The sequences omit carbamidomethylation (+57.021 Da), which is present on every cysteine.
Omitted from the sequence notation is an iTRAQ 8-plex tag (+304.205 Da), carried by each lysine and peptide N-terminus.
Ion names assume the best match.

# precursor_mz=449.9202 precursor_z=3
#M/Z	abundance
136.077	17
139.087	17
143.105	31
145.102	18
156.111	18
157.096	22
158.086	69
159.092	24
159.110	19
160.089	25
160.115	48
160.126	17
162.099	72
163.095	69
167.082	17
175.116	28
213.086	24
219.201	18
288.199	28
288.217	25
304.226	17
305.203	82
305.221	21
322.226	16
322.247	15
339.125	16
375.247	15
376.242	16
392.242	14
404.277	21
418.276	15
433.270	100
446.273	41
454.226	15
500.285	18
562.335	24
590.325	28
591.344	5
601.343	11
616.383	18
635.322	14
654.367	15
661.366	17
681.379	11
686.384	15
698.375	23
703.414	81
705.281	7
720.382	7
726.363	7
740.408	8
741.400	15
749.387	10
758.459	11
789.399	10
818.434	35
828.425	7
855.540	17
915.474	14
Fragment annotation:
175.116: y(1) +R
288.199: y(2) +I
446.273: y(4) +AS
616.383: y(6) +GI
703.414: y(7) +S
818.434: y(8) +D
915.474: y(9) +P
433.270: b(1) +Q
789.399: b(5)
686.384: y(7)-NH3
Top hit: QPDSGIASIR (prob. 99%)
Calculated mass: 1346.7461 Da | Error: -5.4 ppm | Intensity explained: 26% | Bonds covered: 8 of 9 | Observed mass: 1346.739 Da

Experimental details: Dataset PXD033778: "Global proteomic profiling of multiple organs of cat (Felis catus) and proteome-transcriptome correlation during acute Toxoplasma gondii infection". Biological source: Felis catus. Sample details: time: 7 days post-infection. Enzymatic digestion was performed using trypsin. Tandem mass spectra were obtained on TripleTOF 5600.